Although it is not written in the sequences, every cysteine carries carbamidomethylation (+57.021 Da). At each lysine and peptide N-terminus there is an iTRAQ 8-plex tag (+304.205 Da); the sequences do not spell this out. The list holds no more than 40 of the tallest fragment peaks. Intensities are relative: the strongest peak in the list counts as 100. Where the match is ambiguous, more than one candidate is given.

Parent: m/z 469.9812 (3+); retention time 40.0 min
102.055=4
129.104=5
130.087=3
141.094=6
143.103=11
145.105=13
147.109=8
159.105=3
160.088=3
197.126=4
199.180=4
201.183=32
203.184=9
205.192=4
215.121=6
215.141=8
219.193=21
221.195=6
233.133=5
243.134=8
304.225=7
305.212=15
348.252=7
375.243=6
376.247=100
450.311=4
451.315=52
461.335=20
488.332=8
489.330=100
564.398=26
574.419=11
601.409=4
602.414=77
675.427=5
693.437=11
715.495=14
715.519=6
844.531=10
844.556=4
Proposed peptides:
1) ALLLELK (99%)
Error: -7.4 ppm | Bond coverage: 6 of 6 | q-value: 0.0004 | Protein: Ubiquitin-conjugating enzyme E2 R1 (Cdc34, Q8CFI2) | Position in protein: 12-18 | Protein's organism: Mus musculus | Measured neutral mass: 1406.922 Da
Peaks accounted for: 489.33 b2 | 376.25 b1 | 602.41 b3 | 451.32 y1 | 564.40 y2 | 461.34 a2 | 305.21 intact tag | 715.50 b4 | 574.42 a3 | 693.44 y3 | 844.53 b5 | 243.13 int. LE | 348.25 a1 | 675.43 y3-H2O | 102.06 E immonium

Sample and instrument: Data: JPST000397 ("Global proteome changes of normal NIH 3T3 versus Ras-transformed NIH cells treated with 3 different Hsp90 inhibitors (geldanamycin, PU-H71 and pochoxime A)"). The biological material was derived from Mus musculus. Sample details: material: cultured fibroblast cells; time: 24 h treatment; medium: DMEM with 10% fetal bovine serum; mixed in run: normal NIH-3T3 and Ras-transformed NIH-3T3 cells treated with vehicle (DMSO), geldanamycin, PU-H71 or pochoxime A. Proteins were proteolysed with trypsin. Analysis was carried out on TripleTOF 5600.